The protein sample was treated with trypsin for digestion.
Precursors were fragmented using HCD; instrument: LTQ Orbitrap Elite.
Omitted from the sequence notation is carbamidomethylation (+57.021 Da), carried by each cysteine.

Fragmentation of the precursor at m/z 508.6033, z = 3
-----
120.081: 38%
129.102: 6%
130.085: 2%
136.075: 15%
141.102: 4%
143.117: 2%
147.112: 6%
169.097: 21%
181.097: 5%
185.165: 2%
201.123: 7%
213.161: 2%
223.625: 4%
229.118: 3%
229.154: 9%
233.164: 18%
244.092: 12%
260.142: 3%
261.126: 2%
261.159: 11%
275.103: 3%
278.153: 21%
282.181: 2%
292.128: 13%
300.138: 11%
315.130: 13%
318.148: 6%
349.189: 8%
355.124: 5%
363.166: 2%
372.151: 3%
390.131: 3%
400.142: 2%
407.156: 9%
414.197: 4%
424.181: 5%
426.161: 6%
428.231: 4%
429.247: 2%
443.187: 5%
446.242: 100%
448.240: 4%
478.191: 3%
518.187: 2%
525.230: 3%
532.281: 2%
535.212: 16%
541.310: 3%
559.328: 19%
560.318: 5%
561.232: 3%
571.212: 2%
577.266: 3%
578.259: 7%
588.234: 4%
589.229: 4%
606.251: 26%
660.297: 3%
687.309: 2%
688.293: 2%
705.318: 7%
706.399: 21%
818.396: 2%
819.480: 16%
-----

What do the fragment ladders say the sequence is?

Precursor (3+) at m/z 508.6033: neutral mass 1522.788 Da.

The y series goes from the C-terminus, and its starting value is water plus a proton (19.018):
y1 147.112: +128.094 = K
y2 278.153: +131.041 = M
y3 349.189: +71.036 = A
y4 446.242: +97.053 = P
y5 559.328: +113.086 = L/I
y6 706.399: +147.071 = F
y7 819.480: +113.081 = L/I
Beyond the last y ion, up to the whole peptide (MH+): 704.32 = a stretch of undetermined residues

Start at 1.007 (a proton) and follow the b series from the N-terminus:
b2 292.128: +291.121 = a gap (could be Q + Y, in either order)
b3 407.156: +115.028 = D
b4 535.212: +128.056 = Q
b5 606.251: +71.039 = A
b6 705.318: +99.067 = V
b7 818.396: +113.078 = L/I

These singly charged ions give only part of the sequence: [291.121]DQAVLFLPAMK. Leu and Ile weigh the same, so both are written L.

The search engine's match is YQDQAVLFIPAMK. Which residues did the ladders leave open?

YQ weighs 291.122, for the gap of 291.121.
Calculated mass 1522.785 Da; observed 1522.788 Da.

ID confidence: 99%
Fragment assignments: 147.112 y1, 278.153 y2, 349.189 y3, 446.242 y4, 223.625 y4^2, 559.328 y5, 706.399 y6, 819.480 y7, 292.128 b2, 407.156 b3, 535.212 b4, 606.251 b5, 705.318 b6, 818.396 b7, 129.102 y1-18, 130.085 y1-17, 260.142 y2-18, 261.126 y2-17, 428.231 y4-18, 275.103 b2-17, 390.131 b3-17, 518.187 b4-17, 588.234 b5-18, 589.229 b5-17, 687.309 b6-18, 688.293 b6-17, 578.259 a5, 141.102 PA-28 internal, 169.097 PA internal, 185.165 VL-28 internal, 213.161 VL internal, 233.164 LF-28 internal, 244.092 QD internal, 261.159 LF internal, 282.181 IPA internal, 300.138 PAM internal, 315.130 DQA internal, 372.151 QDQ internal, 414.197 DQAV internal, 429.247 FIPA internal, 443.187 QDQA internal, 120.081 imm(F), 136.075 imm(Y)